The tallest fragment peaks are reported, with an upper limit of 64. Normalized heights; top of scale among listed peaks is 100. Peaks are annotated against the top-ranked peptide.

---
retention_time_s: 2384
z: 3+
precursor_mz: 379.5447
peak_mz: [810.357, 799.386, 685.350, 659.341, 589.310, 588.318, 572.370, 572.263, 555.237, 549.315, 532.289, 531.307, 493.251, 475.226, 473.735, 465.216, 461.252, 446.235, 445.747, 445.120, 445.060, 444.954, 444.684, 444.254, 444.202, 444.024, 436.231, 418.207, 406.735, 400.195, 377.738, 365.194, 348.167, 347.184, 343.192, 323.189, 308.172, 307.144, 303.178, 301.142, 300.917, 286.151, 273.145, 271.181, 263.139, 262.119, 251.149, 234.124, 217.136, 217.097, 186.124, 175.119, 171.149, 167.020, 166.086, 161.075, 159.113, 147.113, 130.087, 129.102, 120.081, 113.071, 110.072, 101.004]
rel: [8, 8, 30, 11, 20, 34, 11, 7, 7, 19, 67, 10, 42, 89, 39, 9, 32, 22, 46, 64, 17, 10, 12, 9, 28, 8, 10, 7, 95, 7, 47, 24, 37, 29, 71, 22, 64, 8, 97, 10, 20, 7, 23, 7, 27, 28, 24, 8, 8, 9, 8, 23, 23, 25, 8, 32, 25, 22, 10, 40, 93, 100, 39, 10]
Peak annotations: 110.072 (immonium H), 175.119 (y1), 286.151 (y2-NH3), 303.178 (y2), 323.189 (b6-NH3++), 347.184 (b3-H2O), 348.167 (b3-NH3), 365.194 (b3), 400.195 (y3-H2O), 418.207 (y3), 461.252 (b4-NH3), 475.226 (y4), 531.307 (b5-H2O), 532.289 (b5-NH3), 549.315 (b5)
Proposed peptide: QVHLALGDQR
Probability correct: 0.99
Mods: none | Formula: C48H81N17O15 | Calculated monoisotopic mass: 1135.6098 Da | Mass error: +2.2 ppm | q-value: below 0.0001 | Protein: Intercellular adhesion molecule 1 (ICAM1, P05362) | Residues: 249-258 | Organism: Homo sapiens | Cleavage: one end was not made by the enzyme

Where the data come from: Species sampled: Homo sapiens. The sample: material: tracheal aspirate; clinical group: intubated premature infant with lung injury. The sample was digested using trypsin. Acquisition: HCD on Q Exactive.